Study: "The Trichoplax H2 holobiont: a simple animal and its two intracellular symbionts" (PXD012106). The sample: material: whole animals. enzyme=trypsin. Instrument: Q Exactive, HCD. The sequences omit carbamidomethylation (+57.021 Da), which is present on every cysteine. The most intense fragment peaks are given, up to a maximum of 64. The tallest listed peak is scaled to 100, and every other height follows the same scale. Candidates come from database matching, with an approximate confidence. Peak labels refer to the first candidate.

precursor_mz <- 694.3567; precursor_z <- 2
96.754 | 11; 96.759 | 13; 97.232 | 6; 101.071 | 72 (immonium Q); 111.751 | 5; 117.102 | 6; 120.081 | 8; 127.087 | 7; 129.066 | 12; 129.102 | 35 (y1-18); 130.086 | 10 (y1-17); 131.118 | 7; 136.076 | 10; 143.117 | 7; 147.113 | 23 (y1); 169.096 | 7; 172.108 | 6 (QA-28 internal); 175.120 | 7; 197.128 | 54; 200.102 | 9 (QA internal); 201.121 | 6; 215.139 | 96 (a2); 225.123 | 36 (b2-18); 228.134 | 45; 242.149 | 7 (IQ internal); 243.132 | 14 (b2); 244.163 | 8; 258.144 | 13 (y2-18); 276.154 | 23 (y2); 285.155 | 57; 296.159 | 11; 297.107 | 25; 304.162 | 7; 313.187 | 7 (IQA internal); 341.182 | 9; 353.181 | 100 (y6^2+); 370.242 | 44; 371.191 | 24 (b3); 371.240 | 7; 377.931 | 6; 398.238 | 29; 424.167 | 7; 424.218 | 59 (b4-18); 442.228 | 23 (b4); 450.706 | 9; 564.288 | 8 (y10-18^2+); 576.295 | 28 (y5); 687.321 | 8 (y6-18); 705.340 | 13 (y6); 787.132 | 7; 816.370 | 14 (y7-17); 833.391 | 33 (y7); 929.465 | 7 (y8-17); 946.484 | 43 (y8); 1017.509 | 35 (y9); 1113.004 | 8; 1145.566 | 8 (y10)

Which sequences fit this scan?
EIQALQESNVEK
Certainty: almost certain, 99%
Other possibilities: n/a

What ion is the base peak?
The signal at m/z 353.181 is annotated y6^2+: the last 6 residues (ESNVEK), charge 2+.